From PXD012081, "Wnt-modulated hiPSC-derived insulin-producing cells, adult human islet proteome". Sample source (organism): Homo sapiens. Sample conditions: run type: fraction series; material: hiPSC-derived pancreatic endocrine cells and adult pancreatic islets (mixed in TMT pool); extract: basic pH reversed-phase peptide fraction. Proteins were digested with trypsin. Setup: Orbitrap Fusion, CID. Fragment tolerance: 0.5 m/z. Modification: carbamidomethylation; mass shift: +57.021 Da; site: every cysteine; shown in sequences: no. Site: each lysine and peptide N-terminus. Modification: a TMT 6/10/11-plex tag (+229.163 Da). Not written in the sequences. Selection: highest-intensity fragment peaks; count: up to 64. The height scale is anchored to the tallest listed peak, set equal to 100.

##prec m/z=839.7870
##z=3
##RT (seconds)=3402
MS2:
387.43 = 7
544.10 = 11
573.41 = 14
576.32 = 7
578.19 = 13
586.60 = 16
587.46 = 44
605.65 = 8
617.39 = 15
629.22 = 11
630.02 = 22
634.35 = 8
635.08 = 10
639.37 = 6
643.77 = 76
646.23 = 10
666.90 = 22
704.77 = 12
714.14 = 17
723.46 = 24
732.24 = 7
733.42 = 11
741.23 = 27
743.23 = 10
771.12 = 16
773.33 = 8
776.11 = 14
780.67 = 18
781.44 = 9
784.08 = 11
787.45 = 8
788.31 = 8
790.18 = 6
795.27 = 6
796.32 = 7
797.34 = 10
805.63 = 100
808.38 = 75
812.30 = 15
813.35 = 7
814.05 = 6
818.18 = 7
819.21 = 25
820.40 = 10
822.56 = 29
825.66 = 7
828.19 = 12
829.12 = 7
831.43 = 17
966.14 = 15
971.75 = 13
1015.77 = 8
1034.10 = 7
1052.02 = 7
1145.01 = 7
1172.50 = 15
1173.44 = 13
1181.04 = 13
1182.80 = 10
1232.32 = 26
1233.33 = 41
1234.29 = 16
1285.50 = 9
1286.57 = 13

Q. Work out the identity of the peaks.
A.
- 576.32: y5+
- 732.24: y7+
- 819.21: y8+
- 1232.32: y12+
- 780.67: y15++
- 773.33: b2+
- 1172.50: b6+
- 1285.50: b7+
- 643.77: b7++
- 971.75: b14++
- 714.14: y7-H2O+
- 733.42: b9-H2O++
- 820.40: y8+ iso1
- 1173.44: b6+ iso1

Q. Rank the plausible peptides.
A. WKPSQSLPTTNSGVSAQDR [98%]

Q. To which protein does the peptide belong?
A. Enhancer of filamentation 1 (NEDD9, Q14511), residues 687 to 705.

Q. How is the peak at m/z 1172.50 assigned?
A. m/z 1172.50, ion b6+, the first 6 residues (WKPSQS), charge 1+.